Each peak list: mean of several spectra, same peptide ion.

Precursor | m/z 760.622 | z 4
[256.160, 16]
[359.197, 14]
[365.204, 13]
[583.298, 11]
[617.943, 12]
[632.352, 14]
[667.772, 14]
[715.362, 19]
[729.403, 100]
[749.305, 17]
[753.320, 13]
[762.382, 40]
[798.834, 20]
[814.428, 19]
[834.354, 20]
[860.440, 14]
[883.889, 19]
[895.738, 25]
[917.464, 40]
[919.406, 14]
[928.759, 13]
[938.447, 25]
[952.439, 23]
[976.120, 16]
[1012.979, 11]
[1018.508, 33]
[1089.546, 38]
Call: IAAVC[Carbamidomethyl]NDASIAHAEHQYVATGMPTEAALK
Confidence in the match: high
Theoretical neutral mass: 3038.4590 Da | Matched intensity: 62% | Bonds covered: 12 of 28 | Stretches of unproven order: C5-I10, A11-Y17, T24-K29
Assigned peaks: 256.160 (b3); 365.204 (y7^2); 583.298 (PTEAAL internal); 617.943 (b17^3); 632.352 (y6); 729.403 (y7); 860.440 (y8); 895.738 (y25^3); 917.464 (y9); 928.759 (y26^3); 952.439 (y27^3); 976.120 (y28^3); 1012.979 (y19^2); 1018.508 (y10); 1089.546 (y11)

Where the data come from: This sample is of Zea mays origin. The experiment used CID for fragmentation.